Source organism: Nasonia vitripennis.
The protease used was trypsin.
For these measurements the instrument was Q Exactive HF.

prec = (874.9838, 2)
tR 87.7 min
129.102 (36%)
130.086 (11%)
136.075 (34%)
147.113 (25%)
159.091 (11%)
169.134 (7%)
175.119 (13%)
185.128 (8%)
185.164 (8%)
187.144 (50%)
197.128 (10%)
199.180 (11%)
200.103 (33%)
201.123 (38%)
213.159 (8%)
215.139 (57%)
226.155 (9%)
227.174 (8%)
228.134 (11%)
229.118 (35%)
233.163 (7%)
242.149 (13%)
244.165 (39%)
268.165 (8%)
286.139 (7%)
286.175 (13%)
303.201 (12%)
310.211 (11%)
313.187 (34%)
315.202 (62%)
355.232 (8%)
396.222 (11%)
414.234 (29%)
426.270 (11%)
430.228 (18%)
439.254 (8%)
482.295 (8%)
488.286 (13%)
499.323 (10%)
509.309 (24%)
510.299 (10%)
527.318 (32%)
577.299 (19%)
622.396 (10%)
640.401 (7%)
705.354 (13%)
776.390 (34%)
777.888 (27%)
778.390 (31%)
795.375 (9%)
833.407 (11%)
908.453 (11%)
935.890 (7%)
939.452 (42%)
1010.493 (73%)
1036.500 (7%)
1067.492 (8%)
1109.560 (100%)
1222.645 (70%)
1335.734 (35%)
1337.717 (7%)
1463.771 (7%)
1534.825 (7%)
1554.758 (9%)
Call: TLAQLIVAYAQFDPAK, probability 95%
Modified residues: none
Formula: C82H129N19O23
Theoretical neutral mass: 1747.9509 Da
Mass error: +1.2 ppm
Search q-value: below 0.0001
Peaks accounted for: y10+ at 1109.560, y9+ at 1010.493, y11+ at 1222.645, y3+ at 315.202, b2+ at 215.139, a2+ at 187.144, y8+ at 939.452, y2-NH3+ at 201.123, y1-H2O+ at 129.102, y12+ at 1335.734, internal-LAQ at 313.187, y7+ at 776.390, Imm-Y at 136.075, internal-AQ at 200.103, b5+ at 527.318, b4+ at 414.234, y1+ at 147.113, b5-H2O+ at 509.309, y5+ at 577.299, y4+ at 430.228, b3+ at 286.175, internal-QL at 242.149, y6+ at 705.354, b4-H2O+ at 396.222, internal-LAQL at 426.270, y1-NH3+ at 130.086, internal-LI-CO at 199.180, a5+ at 499.323, b2-H2O+ at 197.128, b6-H2O+ at 622.396, internal-IV-CO at 185.164, internal-LI at 227.174, internal-IV at 213.159, b3-H2O+ at 268.165, internal-LA at 185.128, internal-QLI at 355.232, y14+ at 1534.825, b6+ at 640.401